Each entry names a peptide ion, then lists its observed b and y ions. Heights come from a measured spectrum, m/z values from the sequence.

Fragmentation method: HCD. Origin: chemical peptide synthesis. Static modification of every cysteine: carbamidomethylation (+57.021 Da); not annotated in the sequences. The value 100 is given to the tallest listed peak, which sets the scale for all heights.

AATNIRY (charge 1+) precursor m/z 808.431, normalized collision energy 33
143.081;18 (b2)
244.129;29 (b3)
338.182;30 (y2)
358.172;94 (b4)
451.266;12 (y3)
471.256;64 (b5)
565.309;26 (y4)
627.357;100 (b6)
666.357;13 (y5)

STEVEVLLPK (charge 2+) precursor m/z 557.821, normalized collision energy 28
147.113;7 (y1)
189.087;52 (b2)
244.166;88 (y2)
318.130;35 (b3)
349.726;1 (y6++)
357.250;42 (y3)
417.198;11 (b4)
463.781;1 (y8++)
470.334;18 (y4)
514.305;7 (y9++)
546.241;5 (b5)
569.402;28 (y5)
645.309;9 (b6)
698.445;82 (y6)
758.393;8 (b7)
797.513;77 (y7)
871.477;3 (b8)
926.556;100 (y8)
1027.603;1 (y9)

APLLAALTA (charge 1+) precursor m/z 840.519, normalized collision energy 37
169.097;59 (b2)
191.103;9 (y2)
282.181;97 (b3)
395.265;100 (b4)
466.302;76 (b5)
537.340;28 (b6)
650.424;2 (b7)

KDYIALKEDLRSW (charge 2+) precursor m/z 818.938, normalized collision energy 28
205.097;2 (y1)
244.129;26 (b2)
292.129;3 (y2)
407.193;18 (b3)
448.230;6 (y3)
467.243;2 (y7++)
520.277;25 (b4)
523.785;2 (y8++)
559.304;8 (y9++)
561.314;100 (y4)
591.314;29 (b5)
615.846;7 (y10++)
673.377;19 (b11++)
676.341;12 (y5)
697.377;58 (y11++)
704.398;33 (b6)
716.893;11 (b12++)
754.891;33 (y12++)
805.384;47 (y6)
832.493;14 (b7)
933.479;60 (y7)
961.535;5 (b8)
1046.563;46 (y8)
1076.562;36 (b9)
1117.600;72 (y9)
1189.646;3 (b10)
1230.684;18 (y10)
1393.747;9 (y11)
1508.774;7 (y12)

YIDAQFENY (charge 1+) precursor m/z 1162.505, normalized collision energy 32
182.081;8 (y1)
277.155;47 (b2)
296.124;16 (y2)
392.182;100 (b3)
463.219;33 (b4)
572.235;4 (y4)
591.277;18 (b5)
700.294;2 (y5)
738.346;9 (b6)
867.388;2 (b7)

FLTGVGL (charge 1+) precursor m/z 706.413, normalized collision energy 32
132.102;4 (y1)
189.123;54 (y2)
261.160;100 (b2)
288.192;27 (y3)
345.213;10 (y4)
362.207;31 (b3)
419.229;58 (b4)
446.261;43 (y5)
518.297;26 (b5)
575.319;6 (b6)

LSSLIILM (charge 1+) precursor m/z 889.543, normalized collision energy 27
201.123;8 (b2)
263.142;11 (y2)
288.155;26 (b3)
376.226;4 (y3)
401.239;100 (b4)
514.324;100 (b5)
627.408;32 (b6)
740.492;5 (b7)

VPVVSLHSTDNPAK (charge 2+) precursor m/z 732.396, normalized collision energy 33
147.113;33 (y1)
197.128;94 (b2)
218.150;12 (y2)
296.197;75 (b3)
315.203;40 (y3)
395.265;18 (b4)
429.246;31 (y4)
435.209;8 (y8++)
482.297;9 (b5)
491.751;3 (y9++)
518.277;3 (b10++)
535.267;12 (y10++)
544.273;8 (y5)
575.299;17 (b11++)
584.801;27 (y11++)
595.381;5 (b6)
623.825;4 (b12++)
634.336;9 (y12++)
645.320;10 (y6)
659.344;2 (b13++)
682.862;100 (y13++)
819.472;4 (b8)
869.411;54 (y8)
982.495;19 (y9)
1035.547;12 (b10)
1069.527;57 (y10)
1149.590;20 (b11)
1168.596;37 (y11)
1267.664;21 (y12)
1317.680;5 (b13)
1364.717;6 (y13)

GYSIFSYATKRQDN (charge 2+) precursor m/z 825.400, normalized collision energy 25
133.061;3 (y1)
221.092;10 (b2)
248.088;3 (y2)
308.124;35 (b3)
376.146;6 (y3)
421.208;14 (b4)
498.249;3 (y8++)
532.247;24 (y4)
541.765;11 (y9++)
568.277;6 (b5)
615.299;39 (y10++)
637.830;3 (b11++)
655.309;4 (b6)
660.342;13 (y5)
671.841;21 (y11++)
701.859;9 (b12++)
715.357;53 (y12++)
759.373;100 (b13++)
761.390;23 (y6)
796.889;12 (y13++)
818.372;2 (b7)
832.427;39 (y7)
889.409;2 (b8)
990.457;2 (b9)
995.490;24 (y8)
1082.522;46 (y9)
1229.591;45 (y10)
1274.653;6 (b11)
1342.675;3 (y11)

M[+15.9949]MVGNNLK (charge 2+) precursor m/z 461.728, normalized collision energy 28
147.113;10 (y1)
260.197;4 (y2)
279.083;34 (b2)
322.690;3 (y6++)
374.240;4 (y3)
378.152;28 (b3)
488.283;5 (y4)
545.304;98 (y5)
644.373;100 (y6)
663.259;2 (b6)
775.413;22 (y7)